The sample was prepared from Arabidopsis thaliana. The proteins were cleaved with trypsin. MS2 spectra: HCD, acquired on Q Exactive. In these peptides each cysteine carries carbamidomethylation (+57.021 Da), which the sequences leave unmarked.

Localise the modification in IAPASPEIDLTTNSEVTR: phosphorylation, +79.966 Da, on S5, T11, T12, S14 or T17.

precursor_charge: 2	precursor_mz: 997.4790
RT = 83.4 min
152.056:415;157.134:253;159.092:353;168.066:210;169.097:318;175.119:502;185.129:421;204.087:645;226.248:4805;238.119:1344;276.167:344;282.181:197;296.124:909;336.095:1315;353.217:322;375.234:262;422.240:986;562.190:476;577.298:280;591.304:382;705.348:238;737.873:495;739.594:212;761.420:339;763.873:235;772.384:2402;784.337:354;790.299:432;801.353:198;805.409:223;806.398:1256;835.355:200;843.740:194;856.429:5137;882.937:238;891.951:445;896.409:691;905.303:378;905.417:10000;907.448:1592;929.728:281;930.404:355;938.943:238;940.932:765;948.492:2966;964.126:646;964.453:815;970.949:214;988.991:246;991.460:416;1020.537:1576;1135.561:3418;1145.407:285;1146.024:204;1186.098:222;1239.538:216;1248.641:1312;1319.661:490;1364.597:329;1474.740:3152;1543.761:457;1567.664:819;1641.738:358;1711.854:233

The site is S5, that is, IAPAS[Phospho]PEIDLTTNSEVTR. A fit to y8+ at 907.448, y10+ at 1135.561 and y13+ at 1474.740 is obtained with S5 and not with T11. Putting the modification on S5 matches y8+ at 907.448, y10+ at 1135.561 and y13+ at 1474.740; putting it on T12 does not. Modification at S5 explains y8+ at 907.448, y10+ at 1135.561 and y13+ at 1474.740; modification at S14 does not.

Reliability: secure, 99%
Marked peaks: 157.13 [a2+] | 169.10 [internal-AP] | 175.12 [y1+] | 185.13 [b2+] | 276.17 [y2+] | 282.18 [b3+] | 336.10 [internal-PAS[Phospho]] | 353.22 [b4+] | 375.23 [y3+] | 422.24 [b5-H3PO4+] | 562.19 [internal-PAS[Phospho]PE] | 591.30 [y5+] | 705.35 [y6+] | 737.87 [y13++] | 761.42 [b8-H3PO4+] | 772.38 [y14-H3PO4++] | 806.40 [y7+] | 856.43 [y16-H3PO4++] | 891.95 [y17-H3PO4++] | 896.41 [y16-H2O++] | 905.42 [y16++] | 907.45 [y8+] | 940.93 [y17++] | 948.49 [parent-H3PO4++] | 1020.54 [y9+] | 1135.56 [y10+] | 1248.64 [y11+] | 1474.74 [y13+] | 1543.76 [y14-H3PO4+] | 1641.74 [y14+] | 1711.85 [y16-H3PO4+]